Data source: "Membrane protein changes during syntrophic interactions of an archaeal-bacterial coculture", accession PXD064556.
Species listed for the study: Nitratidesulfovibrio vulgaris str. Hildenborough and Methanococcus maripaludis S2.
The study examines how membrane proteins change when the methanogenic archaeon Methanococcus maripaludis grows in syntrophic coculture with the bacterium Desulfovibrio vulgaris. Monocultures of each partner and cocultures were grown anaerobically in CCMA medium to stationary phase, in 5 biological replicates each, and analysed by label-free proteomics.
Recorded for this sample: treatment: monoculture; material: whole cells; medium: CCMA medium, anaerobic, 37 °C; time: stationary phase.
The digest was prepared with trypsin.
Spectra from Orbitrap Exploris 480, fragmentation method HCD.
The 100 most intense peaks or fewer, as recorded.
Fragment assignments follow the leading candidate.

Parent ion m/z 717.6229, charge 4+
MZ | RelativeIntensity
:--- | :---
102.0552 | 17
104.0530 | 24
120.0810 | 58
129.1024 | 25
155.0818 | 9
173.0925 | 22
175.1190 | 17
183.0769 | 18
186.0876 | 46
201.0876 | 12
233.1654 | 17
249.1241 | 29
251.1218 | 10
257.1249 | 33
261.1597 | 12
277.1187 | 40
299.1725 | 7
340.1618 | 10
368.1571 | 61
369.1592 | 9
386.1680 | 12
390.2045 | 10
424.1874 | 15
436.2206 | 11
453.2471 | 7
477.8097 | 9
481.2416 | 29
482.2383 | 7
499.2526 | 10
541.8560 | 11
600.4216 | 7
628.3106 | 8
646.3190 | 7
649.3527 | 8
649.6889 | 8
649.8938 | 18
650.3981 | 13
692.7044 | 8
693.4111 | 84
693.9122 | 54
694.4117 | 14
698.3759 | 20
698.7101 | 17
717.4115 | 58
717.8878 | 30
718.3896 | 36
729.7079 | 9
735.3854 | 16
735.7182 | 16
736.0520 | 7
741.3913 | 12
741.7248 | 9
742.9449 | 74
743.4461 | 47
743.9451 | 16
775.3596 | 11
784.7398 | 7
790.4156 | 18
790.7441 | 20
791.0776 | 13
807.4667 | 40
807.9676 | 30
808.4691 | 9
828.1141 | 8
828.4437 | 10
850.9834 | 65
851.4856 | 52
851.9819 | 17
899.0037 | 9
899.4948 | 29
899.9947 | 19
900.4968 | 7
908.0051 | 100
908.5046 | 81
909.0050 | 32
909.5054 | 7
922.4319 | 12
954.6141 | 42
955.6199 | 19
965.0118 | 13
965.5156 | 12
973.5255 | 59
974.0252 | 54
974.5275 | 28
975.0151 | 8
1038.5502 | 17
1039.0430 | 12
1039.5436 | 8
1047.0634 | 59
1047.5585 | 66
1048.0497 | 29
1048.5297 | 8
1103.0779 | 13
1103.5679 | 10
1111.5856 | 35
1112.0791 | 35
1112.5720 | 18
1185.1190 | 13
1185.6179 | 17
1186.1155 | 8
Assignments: 175.1190 -> y1; 600.4216 -> y5; 954.6141 -> y8; 477.8097 -> y8 2+; 541.8560 -> y9 2+; 649.8938 -> y11 2+; 693.4111 -> y12 2+; 742.9449 -> y13 2+; 807.4667 -> y14 2+; 850.9834 -> y15 2+; 908.0051 -> y16 2+; 973.5255 -> y17 2+; 649.3527 -> y17 3+; 1047.0634 -> y18 2+; 698.3759 -> y18 3+; 1111.5856 -> y19 2+; 741.3913 -> y19 3+; 1185.1190 -> y20 2+; 790.4156 -> y20 3+; 828.1141 -> y21 3+; 201.0876 -> b2; 386.1680 -> b4; 499.2526 -> b5; 646.3190 -> b6; 775.3596 -> b7; 922.4319 -> b8; 899.0037 -> y16-H2O 2+; 899.4948 -> y16-NH3 2+; 965.0118 -> y17-NH3 2+; 1038.5502 -> y18-NH3 2+; 1103.0779 -> y19-NH3 2+; 183.0769 -> b2-H2O; 368.1571 -> b4-H2O; 481.2416 -> b5-H2O; 628.3106 -> b6-H2O; 102.0552 -> a1; 173.0925 -> a2; 186.0876 -> GQ internal; 233.1654 -> LF-CO internal; 249.1241 -> FE-CO internal; 257.1249 -> AGQ internal; 261.1597 -> LF internal; 277.1187 -> FE internal; 299.1725 -> GQL internal; 390.2045 -> LFE internal; 424.1874 -> FEF internal; 104.0530 -> immonium M; 120.0810 -> immonium F; 369.1592 -> b4-H2O iso1; 649.6889 -> y17 3+ iso1; 650.3981 -> y11 2+ iso1; 693.9122 -> y12 2+ iso1; 694.4117 -> y12 2+ iso2; 698.7101 -> y18 3+ iso1; 741.7248 -> y19 3+ iso1; 743.4461 -> y13 2+ iso1; 743.9451 -> y13 2+ iso2; 790.7441 -> y20 3+ iso1; 791.0776 -> y20 3+ iso2; 807.9676 -> y14 2+ iso1; 808.4691 -> y14 2+ iso2; 828.4437 -> y21 3+ iso1; 851.4856 -> y15 2+ iso1; 851.9819 -> y15 2+ iso2; 899.9947 -> y16-NH3 2+ iso1; 900.4968 -> y16-NH3 2+ iso2; 908.5046 -> y16 2+ iso1; 909.0050 -> y16 2+ iso2; 909.5054 -> y16 2+ iso3; 955.6199 -> y8 iso1; 965.5156 -> y17-NH3 2+ iso1; 974.0252 -> y17 2+ iso1; 974.5275 -> y17 2+ iso2; 1039.0430 -> y18-NH3 2+ iso1; 1039.5436 -> y18-NH3 2+ iso2; 1047.5585 -> y18 2+ iso1; 1112.0791 -> y19 2+ iso1; 1112.5720 -> y19 2+ iso2; 1185.6179 -> y20 2+ iso1; 1186.1155 -> y20 2+ iso2
Peptide: EAGQLFEFMNSEVSSEKPKEAIIKR
Match confidence: 0.99
Could also be: none in contention
Elemental formula: C126H203N33O41S
Calculated mass: 2866.4535 Da
Bonds covered: 16 of 24
Order taken from the database: E1-A2, G3-Q4, S15-E16, P18-E20, A21-K24